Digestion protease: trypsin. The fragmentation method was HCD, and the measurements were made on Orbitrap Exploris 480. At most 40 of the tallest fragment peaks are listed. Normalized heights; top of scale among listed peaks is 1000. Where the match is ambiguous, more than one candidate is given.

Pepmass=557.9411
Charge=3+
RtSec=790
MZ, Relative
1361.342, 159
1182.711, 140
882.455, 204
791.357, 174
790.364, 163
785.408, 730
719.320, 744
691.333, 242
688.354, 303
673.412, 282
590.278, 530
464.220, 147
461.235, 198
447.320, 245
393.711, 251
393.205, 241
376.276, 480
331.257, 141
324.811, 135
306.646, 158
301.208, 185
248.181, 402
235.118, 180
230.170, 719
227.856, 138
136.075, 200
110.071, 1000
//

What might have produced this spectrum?
(tmt)-AC(cam)EEAPPSAAHFR
Posterior probability: 99%

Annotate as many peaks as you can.
110.071 -> immonium H | 230.170 -> cleaved tag | 301.208 -> b1 | 393.205 -> y7^2 | 461.235 -> b2 | 464.220 -> internal PSAAH | 590.278 -> b3 | 688.354 -> y6 | 719.320 -> b4 | 785.408 -> y7 | 790.364 -> b5 | 882.455 -> y8

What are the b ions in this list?
b1, b2, b3, b4 and b5.

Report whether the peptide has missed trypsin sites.
No, none.

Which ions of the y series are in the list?
y6, y7 and y8.